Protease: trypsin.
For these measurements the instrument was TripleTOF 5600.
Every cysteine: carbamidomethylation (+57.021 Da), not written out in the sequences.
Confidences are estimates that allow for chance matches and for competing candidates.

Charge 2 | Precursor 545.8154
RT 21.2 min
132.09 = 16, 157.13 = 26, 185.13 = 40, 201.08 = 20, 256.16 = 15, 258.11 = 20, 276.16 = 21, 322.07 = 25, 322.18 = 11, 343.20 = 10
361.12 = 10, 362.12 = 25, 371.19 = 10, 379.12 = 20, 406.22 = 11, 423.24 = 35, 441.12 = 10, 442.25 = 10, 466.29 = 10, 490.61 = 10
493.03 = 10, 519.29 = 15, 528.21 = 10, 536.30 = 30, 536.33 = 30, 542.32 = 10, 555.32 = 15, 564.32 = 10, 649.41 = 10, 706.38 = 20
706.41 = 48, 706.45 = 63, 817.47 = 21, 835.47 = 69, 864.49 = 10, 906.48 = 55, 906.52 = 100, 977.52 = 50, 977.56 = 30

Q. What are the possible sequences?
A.
1. LAAEGILFTR (prob. 0.99)

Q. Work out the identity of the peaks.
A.
m/z 157.13: a2
m/z 185.13: b2
m/z 256.16: b3
m/z 423.24: y3
m/z 519.29: y4-NH3
m/z 536.33: y4
m/z 555.32: b6
m/z 649.41: y5
m/z 706.41: y6
m/z 817.47: y7-H2O
m/z 835.47: y7
m/z 906.52: y8
m/z 977.52: y9

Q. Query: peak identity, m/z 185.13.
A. Assignment for m/z 185.13: b2, i.e. the first 2 residues (LA), charge 1+.

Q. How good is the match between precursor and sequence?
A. theoretical_mz=545.8164; error=-1.8 ppm.

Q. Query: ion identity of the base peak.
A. m/z 906.52 represents y8, namely the last 8 residues (AEGILFTR), charge 1+.

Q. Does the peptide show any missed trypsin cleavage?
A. None present.